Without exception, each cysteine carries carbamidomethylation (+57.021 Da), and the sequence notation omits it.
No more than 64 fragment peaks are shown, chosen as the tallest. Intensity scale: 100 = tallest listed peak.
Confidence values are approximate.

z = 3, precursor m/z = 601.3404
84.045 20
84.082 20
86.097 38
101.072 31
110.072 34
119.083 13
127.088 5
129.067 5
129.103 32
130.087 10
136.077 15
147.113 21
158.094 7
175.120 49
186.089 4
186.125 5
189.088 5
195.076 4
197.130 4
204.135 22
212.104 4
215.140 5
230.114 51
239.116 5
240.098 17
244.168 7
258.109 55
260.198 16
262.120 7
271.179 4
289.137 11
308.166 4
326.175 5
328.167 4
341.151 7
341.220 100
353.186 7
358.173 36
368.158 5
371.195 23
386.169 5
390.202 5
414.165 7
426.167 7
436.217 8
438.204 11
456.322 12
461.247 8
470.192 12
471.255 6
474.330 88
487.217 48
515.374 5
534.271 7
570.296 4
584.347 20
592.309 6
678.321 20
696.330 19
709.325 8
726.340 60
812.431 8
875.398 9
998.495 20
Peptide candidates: {"LGSGRVKAINAGYGSPVR": 0.60, "KVDVAIRAGTLTDSSLR": 0.15}
Precursor neutral mass: 1800.999 Da
Peak assignments (first sequence): {"175.120": "y1", "86.097": "imm. L/I", "84.082": "imm. K-NH3", "136.077": "imm. Y", "158.094": "y1-NH3", "471.255": "b5", "186.125": "y3^2+"}

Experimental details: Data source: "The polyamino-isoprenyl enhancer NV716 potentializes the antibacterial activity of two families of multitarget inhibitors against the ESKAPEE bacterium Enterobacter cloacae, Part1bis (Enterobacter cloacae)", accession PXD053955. The sample was prepared from Enterobacter cloacae. Experimental condition: strain: ATCC 23355; material: cell lysate; extract: streptavidin enrichment of click-labelled proteins. Digestion enzyme: trypsin. Run on Q Exactive Plus. Multiply charged fragments may be listed at their singly charged m/z, since the data were charge-deconvoluted.